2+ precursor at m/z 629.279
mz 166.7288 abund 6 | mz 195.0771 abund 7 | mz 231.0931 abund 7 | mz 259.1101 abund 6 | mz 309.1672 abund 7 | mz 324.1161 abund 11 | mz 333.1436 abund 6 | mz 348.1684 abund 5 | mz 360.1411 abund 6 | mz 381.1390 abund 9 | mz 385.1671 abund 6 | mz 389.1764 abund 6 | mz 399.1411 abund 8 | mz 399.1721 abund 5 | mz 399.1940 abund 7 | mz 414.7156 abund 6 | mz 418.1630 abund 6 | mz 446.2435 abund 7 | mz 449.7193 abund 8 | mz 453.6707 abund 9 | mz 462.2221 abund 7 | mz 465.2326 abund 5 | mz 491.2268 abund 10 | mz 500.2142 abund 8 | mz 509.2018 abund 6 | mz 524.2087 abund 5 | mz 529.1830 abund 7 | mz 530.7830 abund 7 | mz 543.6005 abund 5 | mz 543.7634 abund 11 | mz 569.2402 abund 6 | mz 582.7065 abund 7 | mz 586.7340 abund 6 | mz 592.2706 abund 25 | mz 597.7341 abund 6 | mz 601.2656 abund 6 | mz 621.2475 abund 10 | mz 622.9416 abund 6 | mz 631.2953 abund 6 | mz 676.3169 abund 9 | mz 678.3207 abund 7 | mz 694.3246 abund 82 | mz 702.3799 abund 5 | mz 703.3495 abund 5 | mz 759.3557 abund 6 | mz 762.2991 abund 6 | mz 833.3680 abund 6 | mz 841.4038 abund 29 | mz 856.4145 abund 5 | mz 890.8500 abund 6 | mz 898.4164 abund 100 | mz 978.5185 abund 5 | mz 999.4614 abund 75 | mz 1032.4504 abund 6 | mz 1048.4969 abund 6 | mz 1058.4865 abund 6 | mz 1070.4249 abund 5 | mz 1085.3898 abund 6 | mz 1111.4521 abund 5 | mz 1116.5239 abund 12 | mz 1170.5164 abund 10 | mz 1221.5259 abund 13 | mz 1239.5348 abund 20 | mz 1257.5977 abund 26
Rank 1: EETGFTEESTK (near certain)
Modifications: none
Formula: C52H80N12O24
Share of listed intensity explained: 44%
Protein: Stabilizer of axonemal microtubules 4 (Saxo4, Q148A4)
Measured neutral mass: 1256.543 Da
Peak identities: y6 at 694.3246, y7 at 841.4038, y8 at 898.4164, y8++ at 449.7193, y9 at 999.4614, b3 at 360.1411, b10 at 1111.4521, y6-H2O at 676.3169, y9-H2O++ at 491.2268, a2 at 231.0931

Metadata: The sample derives from Mus musculus. Sample details: material: sperm from caudal epididymis; time: 8 weeks old; multiplexed genotypes: Tmem232 knockout and wild type. Digest: trypsin. The measurements were made on timsTOF Pro. Where isotope peaks gave a fragment's charge, it was converted to its singly charged m/z.